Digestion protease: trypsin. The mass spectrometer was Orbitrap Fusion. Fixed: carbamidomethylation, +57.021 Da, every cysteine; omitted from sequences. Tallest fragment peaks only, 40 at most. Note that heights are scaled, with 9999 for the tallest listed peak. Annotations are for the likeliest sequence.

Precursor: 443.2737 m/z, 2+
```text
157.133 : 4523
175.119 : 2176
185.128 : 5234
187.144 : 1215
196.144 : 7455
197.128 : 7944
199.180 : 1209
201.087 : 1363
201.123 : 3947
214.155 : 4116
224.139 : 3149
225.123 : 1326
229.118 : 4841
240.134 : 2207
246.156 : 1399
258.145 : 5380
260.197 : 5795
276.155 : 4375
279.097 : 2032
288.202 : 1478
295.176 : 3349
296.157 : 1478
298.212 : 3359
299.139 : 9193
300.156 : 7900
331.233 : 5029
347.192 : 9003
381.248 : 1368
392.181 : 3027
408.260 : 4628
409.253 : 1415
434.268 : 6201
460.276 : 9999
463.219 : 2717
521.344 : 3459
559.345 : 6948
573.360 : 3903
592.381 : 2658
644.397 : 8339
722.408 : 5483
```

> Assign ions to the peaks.
460.276 y4; 347.192 y3; 644.397 y6; 434.268 precursor-H2O++; 722.408 b7-NH3; 258.145 y2-H2O; 185.128 internal-LA; 408.260 b4-H2O; 157.133 internal-LA-CO; 276.155 y2; 214.155 a2; 573.360 y5; 521.344 b5-H2O; 298.212 internal-LAL; 295.176 b3-H2O; 224.139 b2-H2O; 592.381 b6-H2O; 296.157 b3-NH3; 201.087 internal-AE; 225.123 b2-NH3

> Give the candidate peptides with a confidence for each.
QLALLAEK (confidence 0.99)

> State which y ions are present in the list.
y2, y3, y4, y5 and y6.

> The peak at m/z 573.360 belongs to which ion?
The peak at m/z 573.360 belongs to y5, i.e. the last 5 residues (LLAEK), charge 1+.

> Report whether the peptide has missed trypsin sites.
None were missed.

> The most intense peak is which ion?
That's y4 at m/z 460.276, in other words the last 4 residues (LAEK), charge 1+.